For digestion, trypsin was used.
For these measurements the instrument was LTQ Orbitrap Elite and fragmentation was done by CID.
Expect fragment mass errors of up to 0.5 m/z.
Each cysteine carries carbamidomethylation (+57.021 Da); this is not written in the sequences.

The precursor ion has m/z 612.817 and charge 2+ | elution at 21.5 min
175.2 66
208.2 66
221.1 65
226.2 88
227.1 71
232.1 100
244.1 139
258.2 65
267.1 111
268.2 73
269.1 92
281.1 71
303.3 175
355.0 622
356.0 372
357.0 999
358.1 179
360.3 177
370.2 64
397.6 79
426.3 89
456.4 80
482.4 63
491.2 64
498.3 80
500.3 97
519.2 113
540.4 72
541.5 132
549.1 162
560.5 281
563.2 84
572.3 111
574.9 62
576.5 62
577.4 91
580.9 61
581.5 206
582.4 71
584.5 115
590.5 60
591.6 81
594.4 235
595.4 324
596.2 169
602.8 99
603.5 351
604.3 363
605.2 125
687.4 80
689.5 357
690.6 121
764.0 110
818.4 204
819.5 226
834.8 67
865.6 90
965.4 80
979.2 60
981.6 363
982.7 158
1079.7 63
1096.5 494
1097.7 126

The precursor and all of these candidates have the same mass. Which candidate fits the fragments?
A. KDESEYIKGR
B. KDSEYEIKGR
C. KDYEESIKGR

C, namely KDYEESIKGR. How many b and y ions match? 10 for A, 10 for B and 13 for C.

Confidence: very high, 99%
Fragment ions:
y9: 1096.5
y8: 981.6
y6: 689.5
precursor-H2O^2: 603.5
y5: 560.5
y7: 818.4
y3: 360.3
y9^2: 549.1
y8+i: 982.7
b2: 244.1
y6+i: 690.6
b4-NH3: 519.2
y2: 232.1
b7: 865.6
b2-H2O: 226.2
y4-NH3: 456.4
y1: 175.2
y8-H2O^2: 482.4